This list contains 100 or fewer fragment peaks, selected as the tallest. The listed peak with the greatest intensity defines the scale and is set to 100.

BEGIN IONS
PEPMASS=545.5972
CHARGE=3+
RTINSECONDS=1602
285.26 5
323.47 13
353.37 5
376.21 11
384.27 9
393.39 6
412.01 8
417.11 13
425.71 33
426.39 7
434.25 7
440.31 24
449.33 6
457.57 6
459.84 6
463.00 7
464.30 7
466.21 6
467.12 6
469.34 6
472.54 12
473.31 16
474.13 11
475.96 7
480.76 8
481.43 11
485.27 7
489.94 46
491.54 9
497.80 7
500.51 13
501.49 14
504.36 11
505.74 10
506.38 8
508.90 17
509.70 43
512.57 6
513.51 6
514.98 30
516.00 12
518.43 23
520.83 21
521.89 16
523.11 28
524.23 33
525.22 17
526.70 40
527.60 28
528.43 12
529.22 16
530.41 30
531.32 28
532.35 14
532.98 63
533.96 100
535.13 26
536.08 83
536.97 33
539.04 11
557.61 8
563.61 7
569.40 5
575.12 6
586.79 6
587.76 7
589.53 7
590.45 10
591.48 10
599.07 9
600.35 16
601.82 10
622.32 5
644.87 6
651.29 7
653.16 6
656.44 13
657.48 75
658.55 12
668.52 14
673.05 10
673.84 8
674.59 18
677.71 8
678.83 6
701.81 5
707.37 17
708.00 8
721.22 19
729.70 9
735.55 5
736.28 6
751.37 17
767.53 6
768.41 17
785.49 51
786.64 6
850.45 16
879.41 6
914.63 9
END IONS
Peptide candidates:
#1 VPHQQMEQGC(+57.02)SSLK(+6.02)	0.99
Calculated monoisotopic mass: 1633.7648 Da
Error: +3.0 ppm
Backbone bonds with an ion: 7 of 13
Protein's organism: Saccharomyces cerevisiae
Neutral mass: 1633.770 Da
Order not fixed by the main ion series: V1-Q5, S12-K14
Peak assignments: y6 657.48, y7 785.49, b8^2 489.94, b7^2 425.71, y4 440.31, b9^2 518.43, y13^2 or y7-NH3 768.41, y5 600.35, b7 850.45, y6 isotope 658.55, b5 590.45, y8 914.63, y7 isotope 786.64, y7^2 393.39, y3 353.37

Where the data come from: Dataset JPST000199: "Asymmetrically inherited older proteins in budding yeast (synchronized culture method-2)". Source organism: Saccharomyces cerevisiae. Protease used: trypsin. Mass spectrometer: LTQ Orbitrap. The fragment scans are low resolution (about ±0.5 m/z).